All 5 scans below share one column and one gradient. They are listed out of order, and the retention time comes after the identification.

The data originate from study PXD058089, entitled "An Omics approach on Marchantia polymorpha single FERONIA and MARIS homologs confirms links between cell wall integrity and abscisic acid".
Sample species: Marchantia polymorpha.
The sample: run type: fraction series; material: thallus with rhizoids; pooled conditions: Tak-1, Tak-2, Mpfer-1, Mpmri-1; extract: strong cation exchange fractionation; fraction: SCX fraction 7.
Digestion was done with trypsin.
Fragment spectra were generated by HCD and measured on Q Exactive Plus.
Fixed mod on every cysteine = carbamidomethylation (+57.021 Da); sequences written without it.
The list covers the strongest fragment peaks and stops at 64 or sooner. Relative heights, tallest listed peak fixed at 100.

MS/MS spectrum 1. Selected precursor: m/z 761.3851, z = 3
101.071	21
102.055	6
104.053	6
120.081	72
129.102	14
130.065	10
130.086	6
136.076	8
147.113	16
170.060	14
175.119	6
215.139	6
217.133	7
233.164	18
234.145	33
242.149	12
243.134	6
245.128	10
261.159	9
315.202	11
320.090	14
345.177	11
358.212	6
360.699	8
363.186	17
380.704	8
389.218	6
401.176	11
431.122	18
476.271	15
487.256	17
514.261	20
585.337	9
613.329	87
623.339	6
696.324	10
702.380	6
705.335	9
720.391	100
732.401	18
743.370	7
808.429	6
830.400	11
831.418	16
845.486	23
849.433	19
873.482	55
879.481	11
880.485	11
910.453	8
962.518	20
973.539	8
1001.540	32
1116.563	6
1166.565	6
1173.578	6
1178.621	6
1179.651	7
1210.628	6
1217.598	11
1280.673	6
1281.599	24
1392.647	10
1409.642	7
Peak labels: imm. Q at 101.071, imm. E at 102.055, imm. M at 104.053, imm. F at 120.081, y(1)-H2O at 129.102, y(1)-NH3 at 130.086, y(1) at 147.113, int LE-CO at 215.139, int PF-CO at 217.133, int FI-CO at 233.164, y(2) at 234.145, int IQ at 242.149, int LE at 243.134, int PF at 245.128, int FI at 261.159, int N[Deamidated]GM[Oxidation] at 320.090, y(3)-H2O at 345.177, int PFL at 358.212, y(6)^2+ at 360.699, y(3) at 363.186, b(6)^2+ at 380.704, int FIQ at 389.218, b(3) at 401.176, y(4) at 476.271, int LEPF at 487.256, b(4) at 514.261, a(5) at 585.337, b(5) at 613.329, y(5) at 623.339, y(12)-H2O^2+ at 696.324, y(6)-H2O at 702.380, y(12)^2+ at 705.335, y(6) at 720.391, b(6)-NH3 at 743.370, b(14)^2+ at 830.400, y(7)-H2O at 831.418, a(7) at 845.486, y(7) at 849.433, b(7) at 873.482, y(8) at 962.518, a(8) at 973.539, b(8) at 1001.540, b(9) at 1116.563, y(10) at 1166.565, b(10) at 1173.578, y(11)-CH4SO at 1217.598, y(11) at 1281.599
Plausible peptides: {"REDLVFIQN[Deamidated]GM[Oxidation]LEPFLESK": "99%"}
tR = 88.2 min

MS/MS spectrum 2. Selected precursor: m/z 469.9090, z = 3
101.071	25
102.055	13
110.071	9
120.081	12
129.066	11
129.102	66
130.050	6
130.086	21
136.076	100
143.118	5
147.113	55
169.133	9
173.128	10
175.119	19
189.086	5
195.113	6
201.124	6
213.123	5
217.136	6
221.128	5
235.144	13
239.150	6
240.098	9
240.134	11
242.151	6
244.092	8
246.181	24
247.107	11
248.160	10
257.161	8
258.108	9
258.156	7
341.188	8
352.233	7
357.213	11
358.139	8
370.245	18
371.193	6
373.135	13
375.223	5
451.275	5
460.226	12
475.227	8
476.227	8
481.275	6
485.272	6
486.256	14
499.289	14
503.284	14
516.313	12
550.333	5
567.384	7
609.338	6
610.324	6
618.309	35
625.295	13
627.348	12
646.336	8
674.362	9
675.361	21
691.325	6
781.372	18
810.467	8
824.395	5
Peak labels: imm. Q at 101.071, imm. E at 102.055, b(2)-H2O^2+ at 120.081, y(1)-H2O at 129.102, y(1)-NH3 at 130.086, imm. Y at 136.076, y(1) at 147.113, b(2)-H2O at 239.150, int EQ-H2O at 240.098, b(2)-NH3 at 240.134, int QI at 242.151, int N[Deamidated]Q at 244.092, y(2) at 246.181, b(2) at 257.161, int EQ at 258.108, b(3)-H2O at 352.233, y(3)-H2O at 357.213, b(3) at 370.245, int QIE at 371.193, int N[Deamidated]QE at 373.135, y(3) at 375.223, b(4)-H2O at 481.275, y(4)-H2O at 485.272, y(4)-NH3 at 486.256, b(4) at 499.289, y(4) at 503.284, b(5)-H2O at 609.338, b(5)-NH3 at 610.324, y(5) at 618.309, b(5) at 627.348, y(6) at 781.372
Plausible peptides: {"KQIEQYN[Deamidated]QEVK": "99%"}
tR = 27.7 min

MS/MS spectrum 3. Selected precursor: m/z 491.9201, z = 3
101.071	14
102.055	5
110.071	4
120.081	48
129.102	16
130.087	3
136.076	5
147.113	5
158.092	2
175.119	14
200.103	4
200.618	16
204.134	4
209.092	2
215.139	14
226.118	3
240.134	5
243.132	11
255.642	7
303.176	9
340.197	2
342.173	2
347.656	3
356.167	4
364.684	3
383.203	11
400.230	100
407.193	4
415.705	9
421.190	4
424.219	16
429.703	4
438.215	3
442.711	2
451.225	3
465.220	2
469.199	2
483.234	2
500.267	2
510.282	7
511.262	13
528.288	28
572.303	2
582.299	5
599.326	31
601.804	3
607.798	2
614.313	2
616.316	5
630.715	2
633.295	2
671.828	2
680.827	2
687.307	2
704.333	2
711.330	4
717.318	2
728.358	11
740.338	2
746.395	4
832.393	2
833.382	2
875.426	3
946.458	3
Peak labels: imm. Q at 101.071, imm. E at 102.055, imm. F at 120.081, y(1)-NH3 at 158.092, y(1) at 175.119, int AQ at 200.103, y(4)^2+ at 200.618, a(2) at 215.139, int QP at 226.118, b(2) at 243.132, y(3) at 303.176, b(6)-NH3^2+ at 356.167, b(6)^2+ at 364.684, y(4)-NH3 at 383.203, y(4) at 400.230, b(7)-NH3^2+ at 429.703, b(7)^2+ at 438.215, b(8)-NH3^2+ at 465.220, b(4) at 500.267, y(5)-NH3 at 511.262, y(5) at 528.288, y(6)-NH3 at 582.299, y(6) at 599.326, y(11)-NH3^2+ at 607.798, b(5) at 614.313, y(11)^2+ at 616.316, y(12)-H2O^2+ at 671.828, y(12)^2+ at 680.827, b(6)-NH3 at 711.330, b(6) at 728.358, y(7) at 746.395, b(7) at 875.426, b(8) at 946.458
Plausible peptides: {"IEKENNFAQPGAR": "99%"}
tR = 27.2 min

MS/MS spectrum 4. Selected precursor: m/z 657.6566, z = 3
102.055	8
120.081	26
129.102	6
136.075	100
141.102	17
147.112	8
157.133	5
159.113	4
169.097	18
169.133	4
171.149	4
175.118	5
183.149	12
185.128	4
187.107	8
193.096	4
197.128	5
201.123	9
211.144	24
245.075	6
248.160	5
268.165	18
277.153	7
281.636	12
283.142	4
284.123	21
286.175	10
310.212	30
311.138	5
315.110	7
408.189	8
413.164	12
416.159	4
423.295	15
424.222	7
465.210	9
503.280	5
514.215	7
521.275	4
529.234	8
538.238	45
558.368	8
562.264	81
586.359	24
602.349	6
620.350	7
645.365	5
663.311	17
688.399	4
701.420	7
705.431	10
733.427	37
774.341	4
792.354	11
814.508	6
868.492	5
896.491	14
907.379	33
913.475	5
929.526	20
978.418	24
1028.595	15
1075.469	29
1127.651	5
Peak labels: imm. E at 102.055, imm. F at 120.081, y(1)-H2O at 129.102, imm. Y at 136.075, int PA-CO at 141.102, y(1) at 147.112, int PA at 169.097, a(2) at 183.149, b(2) at 211.144, int DE at 245.075, y(2) at 248.160, int LY at 277.153, y(5)^2+ at 281.636, int YF-CO at 283.142, int PAD at 284.123, b(3) at 310.212, int YF at 311.138, int PGC at 315.110, y(3) at 408.189, int PADE at 413.164, int TPGC at 416.159, b(4) at 423.295, int LYF at 424.222, y(4) at 465.210, int PADET at 514.215, y(10)-H2O^2+ at 529.234, y(10)^2+ at 538.238, y(5) at 562.264, b(5) at 586.359, y(6) at 663.311, a(6) at 705.431, b(6) at 733.427, y(7)-H2O at 774.341, y(7) at 792.354, a(7) at 868.492, b(7) at 896.491, y(8) at 907.379, y(9) at 978.418, y(10) at 1075.469
Plausible peptides: {"PLVLYFYPADETPGCTK": "99%"}
tR = 86.9 min

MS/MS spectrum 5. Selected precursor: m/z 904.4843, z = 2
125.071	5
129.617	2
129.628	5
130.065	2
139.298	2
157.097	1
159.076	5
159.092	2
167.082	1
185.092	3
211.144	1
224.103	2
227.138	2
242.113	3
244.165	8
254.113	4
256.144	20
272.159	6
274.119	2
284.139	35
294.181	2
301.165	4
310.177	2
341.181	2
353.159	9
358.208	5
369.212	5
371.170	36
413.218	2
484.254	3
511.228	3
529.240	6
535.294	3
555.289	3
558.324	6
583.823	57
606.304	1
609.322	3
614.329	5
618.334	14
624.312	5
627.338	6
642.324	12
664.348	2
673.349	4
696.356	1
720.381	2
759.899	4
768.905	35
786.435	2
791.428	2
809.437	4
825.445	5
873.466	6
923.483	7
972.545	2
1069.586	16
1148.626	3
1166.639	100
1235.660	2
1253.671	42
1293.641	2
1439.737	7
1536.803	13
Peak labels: int SP-CO at 157.097, b(2) at 159.076, imm. W at 159.092, int SP-H2O at 167.082, int SP at 185.092, int LP at 211.144, y(2)-NH3 at 227.138, y(2) at 244.165, int PW-CO at 256.144, b(3) at 272.159, int WS at 274.119, int PW at 284.139, int PPV at 294.181, y(3)-NH3 at 341.181, int PWS-H2O at 353.159, y(3) at 358.208, b(4) at 369.212, int PWS at 371.170, int LPWS at 484.254, y(10)^2+ at 535.294, b(5) at 555.289, y(5) at 558.324, y(11)^2+ at 583.823, int PPVSID at 609.322, a(6) at 614.329, y(12)-H2O^2+ at 618.334, b(6)-H2O at 624.312, y(12)^2+ at 627.338, b(6) at 642.324, int PWSPPV at 664.348, y(6) at 673.349, y(13)^2+ at 720.381, y(14)-H2O^2+ at 759.899, y(14)^2+ at 768.905, y(7) at 786.435, y(15)^2+ at 825.445, y(8) at 873.466, y(10) at 1069.586, y(11)-H2O at 1148.626, y(11) at 1166.639, y(12)-H2O at 1235.660, y(12) at 1253.671, y(13) at 1439.737, y(14) at 1536.803
Plausible peptides: {"SALPWSPPVSIDSINPK": "99%"}
tR = 87.3 min